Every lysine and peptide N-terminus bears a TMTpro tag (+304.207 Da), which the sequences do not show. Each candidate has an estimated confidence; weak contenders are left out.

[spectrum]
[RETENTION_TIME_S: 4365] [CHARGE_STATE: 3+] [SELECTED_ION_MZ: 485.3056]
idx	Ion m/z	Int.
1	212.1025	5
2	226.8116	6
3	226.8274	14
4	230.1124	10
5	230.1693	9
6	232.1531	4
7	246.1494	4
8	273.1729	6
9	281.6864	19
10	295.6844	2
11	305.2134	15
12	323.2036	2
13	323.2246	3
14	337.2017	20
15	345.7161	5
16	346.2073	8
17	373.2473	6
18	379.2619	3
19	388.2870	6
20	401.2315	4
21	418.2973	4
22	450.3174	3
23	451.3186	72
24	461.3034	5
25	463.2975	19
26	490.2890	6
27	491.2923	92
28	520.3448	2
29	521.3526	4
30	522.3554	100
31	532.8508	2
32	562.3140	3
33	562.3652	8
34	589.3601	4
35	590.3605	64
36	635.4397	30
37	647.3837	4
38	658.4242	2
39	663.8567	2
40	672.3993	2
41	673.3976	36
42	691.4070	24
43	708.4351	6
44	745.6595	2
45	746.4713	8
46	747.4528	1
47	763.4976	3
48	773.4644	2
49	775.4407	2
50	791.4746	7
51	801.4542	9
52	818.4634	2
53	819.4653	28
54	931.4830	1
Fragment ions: y2 at 522.3554 | b1 at 491.2923 | y1 at 451.3186 | b2 at 590.3605 | b3-H2O at 673.3976 | y3 at 635.4397 | b4 at 819.4653 | b3 at 691.4070 | a1 at 463.2975 | whole tag at 305.2134 | TQ internal at 230.1124 | b4-H2O at 801.4542 | a2 at 562.3652 | y4-NH3 at 746.4713 | a4 at 791.4746 | TQ-H2O internal at 212.1025 | y4 at 763.4976
Peptide: WVTQLAK, 99%
Formula: C56[13C]14H114N12[15N]4O16
Precursor mass error: -0.0 ppm
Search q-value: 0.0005
Protein: ABC transporter, substrate binding protein (appA, Q6ML31)
Observed mass: 1452.895 Da

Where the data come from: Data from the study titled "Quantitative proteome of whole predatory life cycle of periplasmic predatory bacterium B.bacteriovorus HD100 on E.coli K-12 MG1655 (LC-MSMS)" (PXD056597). The sample was sourced from Bdellovibrio bacteriovorus HD100. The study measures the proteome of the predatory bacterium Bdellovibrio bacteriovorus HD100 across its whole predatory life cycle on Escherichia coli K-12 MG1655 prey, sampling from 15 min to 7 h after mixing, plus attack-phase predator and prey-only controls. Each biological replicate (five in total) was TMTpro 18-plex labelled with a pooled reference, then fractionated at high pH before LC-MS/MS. Sample details: strain: HD100 and K-12 MG1655; material: cell pellet; genotype: wild type; medium: Ca/HEPES buffer. The proteins were cleaved with trypsin. Which instrument? Orbitrap Fusion Lumos.